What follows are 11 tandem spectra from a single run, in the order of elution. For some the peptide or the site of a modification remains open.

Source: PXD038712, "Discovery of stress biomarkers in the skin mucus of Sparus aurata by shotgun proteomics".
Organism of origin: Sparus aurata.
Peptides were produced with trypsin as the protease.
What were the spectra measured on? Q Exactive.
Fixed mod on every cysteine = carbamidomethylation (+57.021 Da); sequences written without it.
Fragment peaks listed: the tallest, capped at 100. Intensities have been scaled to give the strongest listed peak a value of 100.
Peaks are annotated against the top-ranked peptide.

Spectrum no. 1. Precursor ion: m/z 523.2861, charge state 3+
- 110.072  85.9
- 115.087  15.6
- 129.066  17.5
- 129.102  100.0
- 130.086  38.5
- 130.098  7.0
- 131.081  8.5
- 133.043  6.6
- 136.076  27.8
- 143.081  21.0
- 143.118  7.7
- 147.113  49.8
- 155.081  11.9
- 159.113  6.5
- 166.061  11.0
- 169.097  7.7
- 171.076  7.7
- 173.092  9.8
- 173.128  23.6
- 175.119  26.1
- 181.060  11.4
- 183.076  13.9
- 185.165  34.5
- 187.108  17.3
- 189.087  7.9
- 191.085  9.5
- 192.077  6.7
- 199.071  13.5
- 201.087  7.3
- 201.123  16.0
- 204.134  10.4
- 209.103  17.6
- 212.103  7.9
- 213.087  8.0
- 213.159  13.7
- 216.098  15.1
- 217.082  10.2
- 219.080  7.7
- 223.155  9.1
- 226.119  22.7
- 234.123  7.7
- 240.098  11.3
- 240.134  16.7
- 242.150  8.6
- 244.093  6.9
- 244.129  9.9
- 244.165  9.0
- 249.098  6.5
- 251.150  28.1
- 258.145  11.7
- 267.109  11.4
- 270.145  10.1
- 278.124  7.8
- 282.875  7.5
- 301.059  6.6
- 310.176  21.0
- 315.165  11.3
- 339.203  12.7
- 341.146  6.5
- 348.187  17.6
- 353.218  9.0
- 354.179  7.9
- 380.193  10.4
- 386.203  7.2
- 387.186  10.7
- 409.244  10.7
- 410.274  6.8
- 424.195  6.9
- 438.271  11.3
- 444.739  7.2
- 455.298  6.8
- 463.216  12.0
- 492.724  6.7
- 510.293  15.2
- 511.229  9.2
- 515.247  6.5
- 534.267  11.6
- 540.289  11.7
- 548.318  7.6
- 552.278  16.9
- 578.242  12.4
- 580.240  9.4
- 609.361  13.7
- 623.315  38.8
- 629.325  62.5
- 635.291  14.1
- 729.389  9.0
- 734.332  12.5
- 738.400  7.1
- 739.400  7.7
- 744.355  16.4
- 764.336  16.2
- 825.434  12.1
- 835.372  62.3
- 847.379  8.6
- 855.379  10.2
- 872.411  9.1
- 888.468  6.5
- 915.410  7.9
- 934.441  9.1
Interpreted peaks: y1-H2O 129.102; y1-NH3 130.086; y1 147.113; b2-NH3 240.134; y2-H2O 258.145; y5^2 315.165; b3-NH3 339.203; y3-H2O 386.203; y3-NH3 387.186; b4-NH3 438.271; b4 455.298; y4-NH3 515.247; y5 629.325; y6 744.355; y7-NH3 855.379; y7 872.411
Likeliest peptide: QKVVLQQDPQQEK
Match probability: 0.90
Molecular formula: C67H114N20O23
Backbone bonds with an ion: 5 of 12
Observed mass: 1566.836 Da
Further peaks fit a co-eluting peptide: LHETAAM[Oxidation]AAQHSM[Oxidation]VDDGSGK (4+), giving y2 204.134; b2 251.150; y4 348.187; b3 380.193; y5 463.216; b5 552.278; y6 578.242; b6 623.315

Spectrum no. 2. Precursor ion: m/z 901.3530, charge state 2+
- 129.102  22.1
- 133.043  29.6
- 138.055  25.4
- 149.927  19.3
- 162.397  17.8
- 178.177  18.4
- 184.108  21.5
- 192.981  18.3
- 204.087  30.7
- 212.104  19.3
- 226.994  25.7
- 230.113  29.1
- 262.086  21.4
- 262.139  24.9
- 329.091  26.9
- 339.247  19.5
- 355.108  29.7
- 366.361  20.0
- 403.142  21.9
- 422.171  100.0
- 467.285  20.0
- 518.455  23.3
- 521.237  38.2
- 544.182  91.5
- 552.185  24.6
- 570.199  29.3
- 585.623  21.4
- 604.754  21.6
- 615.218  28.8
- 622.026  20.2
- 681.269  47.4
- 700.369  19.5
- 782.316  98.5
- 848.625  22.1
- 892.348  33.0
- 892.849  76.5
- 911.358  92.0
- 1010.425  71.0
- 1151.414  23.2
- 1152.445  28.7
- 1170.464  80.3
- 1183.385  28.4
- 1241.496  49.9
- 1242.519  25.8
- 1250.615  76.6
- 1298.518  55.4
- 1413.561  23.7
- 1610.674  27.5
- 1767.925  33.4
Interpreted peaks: y1-H2O 129.102; imm. C(cam) 133.043; b2-H2O 212.104; b2 230.113; internal TC 262.086; y2 262.139; internal CNGA 403.142; y3 422.171; y4 521.237; b5-NH3 544.182; b6-NH3 615.218; y5 681.269; y6 782.316; precursor-H2O^2 892.348; y7 911.358; y8 1010.425; y9-H2O 1152.445; y9 1170.464; y10 1241.496; y11 1298.518
Likeliest peptide: QTCNGACVETCVCDK
Match probability: 0.99
Molecular formula: C67H112N22O28S4
Backbone bonds with an ion: 11 of 14
Observed mass: 1800.691 Da

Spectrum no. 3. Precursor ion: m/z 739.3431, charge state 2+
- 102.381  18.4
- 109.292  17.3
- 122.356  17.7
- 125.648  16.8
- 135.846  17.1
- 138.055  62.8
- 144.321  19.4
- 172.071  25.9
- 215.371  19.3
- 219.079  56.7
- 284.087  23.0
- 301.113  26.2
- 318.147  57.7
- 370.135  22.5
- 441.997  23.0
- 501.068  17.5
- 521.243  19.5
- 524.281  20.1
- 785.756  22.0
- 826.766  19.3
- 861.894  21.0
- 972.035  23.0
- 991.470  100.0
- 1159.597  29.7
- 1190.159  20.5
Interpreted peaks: b2 172.071; b3-NH3 284.087; b3 301.113; b4-H2O 370.135; y8 991.470
Likeliest peptide: NGESVPVEEQFDK
Match probability: 0.90
Molecular formula: C63H96N16O25
Backbone bonds with an ion: 3 of 12
Observed mass: 1476.672 Da

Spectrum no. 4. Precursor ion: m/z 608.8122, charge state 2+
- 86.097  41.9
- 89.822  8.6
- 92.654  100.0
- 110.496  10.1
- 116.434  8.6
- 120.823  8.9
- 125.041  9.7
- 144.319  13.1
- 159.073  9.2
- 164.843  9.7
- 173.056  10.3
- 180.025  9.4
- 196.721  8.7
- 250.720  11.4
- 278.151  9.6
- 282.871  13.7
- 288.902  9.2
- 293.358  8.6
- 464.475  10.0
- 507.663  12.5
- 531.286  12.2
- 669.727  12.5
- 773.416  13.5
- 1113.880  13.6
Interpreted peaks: imm. L/I 86.097; y4 531.286; y6 773.416
Likeliest peptide: LSDGAELENLR
Match probability: 0.60
Observed mass: 1215.610 Da

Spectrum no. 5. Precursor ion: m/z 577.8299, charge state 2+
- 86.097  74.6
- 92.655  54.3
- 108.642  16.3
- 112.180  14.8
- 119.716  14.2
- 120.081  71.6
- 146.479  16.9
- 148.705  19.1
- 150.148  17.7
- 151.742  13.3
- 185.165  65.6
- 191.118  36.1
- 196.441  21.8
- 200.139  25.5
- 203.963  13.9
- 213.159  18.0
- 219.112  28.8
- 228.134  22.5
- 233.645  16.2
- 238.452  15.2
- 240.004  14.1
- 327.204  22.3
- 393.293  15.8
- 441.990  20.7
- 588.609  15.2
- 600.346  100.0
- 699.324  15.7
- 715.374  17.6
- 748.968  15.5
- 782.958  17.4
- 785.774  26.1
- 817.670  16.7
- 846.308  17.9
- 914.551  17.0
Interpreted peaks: imm. L/I 86.097; a2 185.165; b2 213.159; b3 327.204; y6 600.346; y7 715.374
Likeliest peptide: VINIDPATGVR
Match probability: 0.90
Molecular formula: C50H87N15O16
Backbone bonds with an ion: 4 of 10
Observed mass: 1153.645 Da

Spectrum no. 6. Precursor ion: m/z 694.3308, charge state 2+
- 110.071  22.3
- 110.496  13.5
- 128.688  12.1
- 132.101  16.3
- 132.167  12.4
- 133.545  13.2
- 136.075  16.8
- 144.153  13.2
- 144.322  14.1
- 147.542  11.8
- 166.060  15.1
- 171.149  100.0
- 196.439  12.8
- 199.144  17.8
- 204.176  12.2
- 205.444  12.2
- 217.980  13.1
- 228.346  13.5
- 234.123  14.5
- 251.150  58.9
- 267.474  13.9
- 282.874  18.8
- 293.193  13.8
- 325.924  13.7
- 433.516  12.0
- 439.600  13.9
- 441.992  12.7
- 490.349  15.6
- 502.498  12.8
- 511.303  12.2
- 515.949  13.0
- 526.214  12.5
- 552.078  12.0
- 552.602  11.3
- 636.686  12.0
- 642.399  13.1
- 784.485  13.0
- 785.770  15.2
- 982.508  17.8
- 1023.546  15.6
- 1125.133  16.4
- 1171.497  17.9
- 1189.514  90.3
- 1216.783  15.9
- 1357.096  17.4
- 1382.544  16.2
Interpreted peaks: a2 171.149; b2 199.144; y9-H2O 1171.497; y9 1189.514
Likeliest peptide: VVLACCSEFFR
Match probability: 0.60
Observed mass: 1386.647 Da

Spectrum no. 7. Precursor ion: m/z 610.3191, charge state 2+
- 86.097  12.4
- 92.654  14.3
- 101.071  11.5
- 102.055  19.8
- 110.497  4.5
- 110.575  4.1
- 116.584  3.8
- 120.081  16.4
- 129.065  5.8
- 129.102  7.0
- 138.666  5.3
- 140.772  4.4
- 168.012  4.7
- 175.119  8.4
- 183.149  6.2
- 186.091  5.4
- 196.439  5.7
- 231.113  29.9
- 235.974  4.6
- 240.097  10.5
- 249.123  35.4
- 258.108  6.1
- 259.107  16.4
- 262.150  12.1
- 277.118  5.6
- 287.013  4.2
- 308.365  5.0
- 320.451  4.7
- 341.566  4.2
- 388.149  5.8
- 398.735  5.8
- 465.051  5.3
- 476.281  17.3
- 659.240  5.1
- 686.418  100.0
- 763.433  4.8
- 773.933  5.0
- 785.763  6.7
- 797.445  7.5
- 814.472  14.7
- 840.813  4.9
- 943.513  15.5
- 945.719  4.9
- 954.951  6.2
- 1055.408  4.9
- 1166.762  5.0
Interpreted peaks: imm. L/I 86.097; imm. Q 101.071; a1 102.055; imm. F 120.081; y1 175.119; internal EQ-H2O 240.097; a2 249.123; internal EQ 258.108; b2-H2O 259.107; y2 262.150; b2 277.118; b3-H2O 388.149; y7-H2O^2 398.735; y4 476.281; y6 686.418; y7-NH3 797.445; y7 814.472; y8 943.513
Likeliest peptide: EFEQPLTISR
Match probability: 0.99
Molecular formula: C54H86N14O18
Backbone bonds with an ion: 6 of 9
Observed mass: 1218.624 Da

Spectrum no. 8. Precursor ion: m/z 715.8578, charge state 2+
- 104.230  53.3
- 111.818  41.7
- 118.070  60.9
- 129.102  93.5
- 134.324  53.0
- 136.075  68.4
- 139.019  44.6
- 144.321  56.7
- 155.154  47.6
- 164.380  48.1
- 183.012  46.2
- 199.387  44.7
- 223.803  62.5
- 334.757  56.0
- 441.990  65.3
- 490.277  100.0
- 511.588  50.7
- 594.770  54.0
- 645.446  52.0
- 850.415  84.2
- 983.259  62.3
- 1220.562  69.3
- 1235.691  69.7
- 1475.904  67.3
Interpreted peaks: y4 490.277; y7 850.415; y11 1220.562
Likeliest peptide: LPTGPDSCIPAFR
Match probability: 0.90
Molecular formula: C63H99N17O19S
Backbone bonds with an ion: 3 of 12
Observed mass: 1429.701 Da

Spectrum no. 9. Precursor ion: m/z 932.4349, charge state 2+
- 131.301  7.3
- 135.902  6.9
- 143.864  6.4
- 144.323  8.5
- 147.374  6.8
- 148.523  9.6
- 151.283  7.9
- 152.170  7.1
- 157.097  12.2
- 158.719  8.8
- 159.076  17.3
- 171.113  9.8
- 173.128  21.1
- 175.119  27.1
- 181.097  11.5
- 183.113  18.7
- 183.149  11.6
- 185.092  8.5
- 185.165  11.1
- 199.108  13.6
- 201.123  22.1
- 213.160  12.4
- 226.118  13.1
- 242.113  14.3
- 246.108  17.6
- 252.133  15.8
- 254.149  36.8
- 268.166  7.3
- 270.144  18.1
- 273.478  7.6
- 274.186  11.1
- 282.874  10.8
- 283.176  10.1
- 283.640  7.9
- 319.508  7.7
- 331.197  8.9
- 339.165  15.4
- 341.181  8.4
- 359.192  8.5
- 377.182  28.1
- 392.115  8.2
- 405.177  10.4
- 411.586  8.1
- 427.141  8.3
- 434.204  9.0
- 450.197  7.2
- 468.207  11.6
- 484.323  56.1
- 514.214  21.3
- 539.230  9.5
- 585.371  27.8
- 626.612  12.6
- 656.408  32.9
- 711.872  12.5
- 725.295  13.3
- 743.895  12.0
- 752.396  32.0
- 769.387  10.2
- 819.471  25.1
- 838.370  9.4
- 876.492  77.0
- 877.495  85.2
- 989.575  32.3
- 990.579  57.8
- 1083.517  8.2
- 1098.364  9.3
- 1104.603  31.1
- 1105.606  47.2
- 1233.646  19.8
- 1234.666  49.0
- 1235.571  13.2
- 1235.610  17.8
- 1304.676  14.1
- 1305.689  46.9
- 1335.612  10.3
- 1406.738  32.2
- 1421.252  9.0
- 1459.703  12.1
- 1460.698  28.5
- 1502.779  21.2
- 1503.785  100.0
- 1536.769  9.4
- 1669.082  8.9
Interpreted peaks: a2 157.097; b2 185.092; b3 242.113; a4 377.182; b4 405.177; y4 539.230; y6 725.295
Likeliest peptide: SPGYPQPEGLLGECMTK
Match probability: 0.90
Molecular formula: C80H126N20O27S2
Backbone bonds with an ion: 5 of 16
Observed mass: 1862.855 Da
Further peaks fit a co-eluting peptide: LSASPTAEDLGYATPIVR (2+), giving y1 175.119; b2 201.123; y2 274.186; b4 359.192; y4 484.323; y5 585.371; y6 656.408; y7 819.471; y8 876.492; y9 989.575; y10 1104.603; y11 1233.646; y12 1304.676; y14 1502.779

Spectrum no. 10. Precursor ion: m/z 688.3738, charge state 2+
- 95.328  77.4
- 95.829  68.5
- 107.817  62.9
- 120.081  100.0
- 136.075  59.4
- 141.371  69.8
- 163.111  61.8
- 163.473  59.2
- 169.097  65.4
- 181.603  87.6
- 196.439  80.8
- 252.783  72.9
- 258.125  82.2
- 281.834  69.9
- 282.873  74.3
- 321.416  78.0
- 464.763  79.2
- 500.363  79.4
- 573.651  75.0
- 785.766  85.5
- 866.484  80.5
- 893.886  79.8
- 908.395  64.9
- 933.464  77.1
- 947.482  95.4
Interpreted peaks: imm. F 120.081; b2 169.097; y10 947.482
Likeliest peptide: APFLGGGNPFATVK
Match probability: 0.60
Observed mass: 1374.733 Da

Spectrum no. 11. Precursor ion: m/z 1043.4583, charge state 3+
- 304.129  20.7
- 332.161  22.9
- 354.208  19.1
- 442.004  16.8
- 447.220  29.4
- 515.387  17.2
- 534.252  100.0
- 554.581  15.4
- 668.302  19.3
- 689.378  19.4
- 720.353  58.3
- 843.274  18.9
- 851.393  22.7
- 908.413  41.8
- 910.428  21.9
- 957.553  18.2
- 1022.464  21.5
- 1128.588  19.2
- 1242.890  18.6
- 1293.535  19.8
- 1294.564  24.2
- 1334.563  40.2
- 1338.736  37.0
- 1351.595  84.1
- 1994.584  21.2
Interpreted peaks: b3-H2O 332.161; y4 447.220; y5 534.252; y7 720.353; y8 851.393; y10 1022.464; b14-H2O 1293.535; y13 1294.564; y14-NH3 1334.563; y14 1351.595
Likeliest peptide: VSYASDGLDGMAGSFYGVGGTNNGMSVSGNEK
Match probability: 0.90
Molecular formula: C130H198N36O50S2
Backbone bonds with an ion: 7 of 31
Observed mass: 3127.353 Da